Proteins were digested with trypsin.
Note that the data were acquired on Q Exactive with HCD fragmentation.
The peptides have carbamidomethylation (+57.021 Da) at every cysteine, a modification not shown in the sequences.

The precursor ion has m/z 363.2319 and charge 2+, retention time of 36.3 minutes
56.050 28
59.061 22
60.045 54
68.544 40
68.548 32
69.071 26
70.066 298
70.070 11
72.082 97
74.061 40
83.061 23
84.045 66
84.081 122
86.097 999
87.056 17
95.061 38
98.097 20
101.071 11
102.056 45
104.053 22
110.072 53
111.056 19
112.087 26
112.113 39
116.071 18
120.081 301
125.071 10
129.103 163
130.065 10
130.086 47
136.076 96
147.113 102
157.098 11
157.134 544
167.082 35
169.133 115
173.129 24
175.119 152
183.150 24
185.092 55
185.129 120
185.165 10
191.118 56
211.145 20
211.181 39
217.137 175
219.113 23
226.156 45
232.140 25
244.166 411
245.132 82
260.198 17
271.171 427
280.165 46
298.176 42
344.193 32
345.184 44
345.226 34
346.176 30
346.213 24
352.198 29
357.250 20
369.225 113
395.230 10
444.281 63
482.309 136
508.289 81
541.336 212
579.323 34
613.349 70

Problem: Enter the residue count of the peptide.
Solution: 7 residues long.

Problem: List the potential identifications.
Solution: ALPSIPK (0.98)

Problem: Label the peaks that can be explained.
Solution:
y1 147.113
y2 244.166
y3 357.250
y4 444.281
y5 541.336
y5²⁺ 271.171
b2 185.129
y1-H2O 129.103
y1-NH3 130.086
y2-H2O 226.156
a2 157.134
int PS-CO 157.098
int PS-H2O 167.082
int LP-CO 183.150
int PS 185.092
int LP 211.145
int LPS-H2O 280.165
int LPS 298.176
int PSIP 395.230
immonium S 60.045
immonium P 70.066
immonium K-NH3 84.081
immonium L/I 86.097

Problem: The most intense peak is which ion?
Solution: m/z 86.097 represents immonium L/I, namely the immonium ion of leucine or isoleucine.